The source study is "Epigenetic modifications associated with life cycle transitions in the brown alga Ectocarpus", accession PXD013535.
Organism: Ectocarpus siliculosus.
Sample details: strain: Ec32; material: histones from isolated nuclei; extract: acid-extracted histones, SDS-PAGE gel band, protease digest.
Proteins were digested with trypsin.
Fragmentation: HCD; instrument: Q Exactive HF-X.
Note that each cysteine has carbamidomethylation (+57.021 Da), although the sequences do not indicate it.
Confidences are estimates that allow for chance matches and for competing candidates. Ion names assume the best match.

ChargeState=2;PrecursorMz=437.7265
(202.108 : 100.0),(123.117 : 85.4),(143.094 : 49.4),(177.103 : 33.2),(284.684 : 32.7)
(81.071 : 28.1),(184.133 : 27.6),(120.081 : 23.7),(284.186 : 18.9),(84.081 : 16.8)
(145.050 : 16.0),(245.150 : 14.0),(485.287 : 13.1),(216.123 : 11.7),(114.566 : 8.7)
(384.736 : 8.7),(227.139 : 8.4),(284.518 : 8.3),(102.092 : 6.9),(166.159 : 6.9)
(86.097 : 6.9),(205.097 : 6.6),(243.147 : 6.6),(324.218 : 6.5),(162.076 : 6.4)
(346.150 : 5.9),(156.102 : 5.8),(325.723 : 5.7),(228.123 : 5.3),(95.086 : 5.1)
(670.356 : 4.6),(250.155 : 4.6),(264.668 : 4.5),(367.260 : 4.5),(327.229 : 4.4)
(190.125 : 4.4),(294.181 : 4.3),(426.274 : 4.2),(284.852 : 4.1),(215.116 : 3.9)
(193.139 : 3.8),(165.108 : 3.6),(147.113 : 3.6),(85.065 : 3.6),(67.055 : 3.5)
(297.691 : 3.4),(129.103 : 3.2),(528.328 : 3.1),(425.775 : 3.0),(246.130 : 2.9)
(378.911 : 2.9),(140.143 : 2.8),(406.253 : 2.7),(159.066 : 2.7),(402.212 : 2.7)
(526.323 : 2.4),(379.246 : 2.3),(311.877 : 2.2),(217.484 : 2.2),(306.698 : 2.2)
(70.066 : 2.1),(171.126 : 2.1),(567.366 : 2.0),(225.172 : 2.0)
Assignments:
84.081	immonium K-NH3
120.081	immonium F
129.103	y1-H2O
147.113	y1
177.103	a2
205.097	b2
294.181	y2
670.356	y6
Sequence: GFGFATFK
Est. probability: 90%
Alternatives: none close
PTMs: none | Formula: C44H59N9O10 | Calculated mass: 873.4385 Da | Share of listed intensity explained: 14% | Bond coverage: 3 of 7 | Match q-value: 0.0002 | Organism: Ectocarpus siliculosus